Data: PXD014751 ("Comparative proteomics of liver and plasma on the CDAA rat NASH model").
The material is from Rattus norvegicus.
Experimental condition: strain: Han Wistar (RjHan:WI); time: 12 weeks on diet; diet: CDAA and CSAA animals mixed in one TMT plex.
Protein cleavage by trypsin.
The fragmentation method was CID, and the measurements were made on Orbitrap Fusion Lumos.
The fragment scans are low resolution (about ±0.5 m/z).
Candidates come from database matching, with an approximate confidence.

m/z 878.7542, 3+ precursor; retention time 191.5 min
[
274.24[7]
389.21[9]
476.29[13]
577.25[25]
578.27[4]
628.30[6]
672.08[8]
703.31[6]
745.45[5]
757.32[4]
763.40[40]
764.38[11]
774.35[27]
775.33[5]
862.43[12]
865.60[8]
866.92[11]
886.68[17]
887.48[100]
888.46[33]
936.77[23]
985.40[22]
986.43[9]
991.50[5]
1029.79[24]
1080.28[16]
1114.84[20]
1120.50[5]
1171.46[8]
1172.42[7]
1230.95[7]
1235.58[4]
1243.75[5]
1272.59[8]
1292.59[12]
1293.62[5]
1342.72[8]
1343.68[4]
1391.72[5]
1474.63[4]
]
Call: [TMT6plex]-DQTEAIPC[Carbamidomethyl]VVGDEEVWTSDVR
ID confidence: 99%
PTMs: a TMT 6/10/11-plex tag on the N-terminus and carbamidomethylation on C8 | Chemical formula: C109[13C]4H177N28[15N]O41S | Precursor error: -2.8 ppm | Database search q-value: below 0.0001 | Observed mass: 2633.241 Da | Order not shown by the fragments: D1-E4, P7-V9, V20-R21
Ions assigned: [(274.24, "y2"), (389.21, "y3"), (476.29, "y4"), (577.25, "y5"), (763.40, "y6"), (862.43, "y7"), (991.50, "y8"), (1120.50, "y9"), (1235.58, "y10"), (1292.59, "y11"), (1391.72, "y12"), (703.31, "b4"), (774.35, "b5"), (887.48, "b6"), (1243.75, "b9"), (1342.72, "b10"), (672.08, "b10 2+"), (886.68, "b14 2+"), (936.77, "b15 2+"), (1029.79, "b16 2+"), (1080.28, "b17 2+"), (745.45, "y6-H2O"), (865.60, "y15-H2O 2+"), (757.32, "b5-NH3"), (578.27, "y5 13C"), (764.38, "y6 13C"), (775.33, "b5 13C"), (888.46, "b6 13C"), (1293.62, "y11 13C"), (1343.68, "b10 13C")]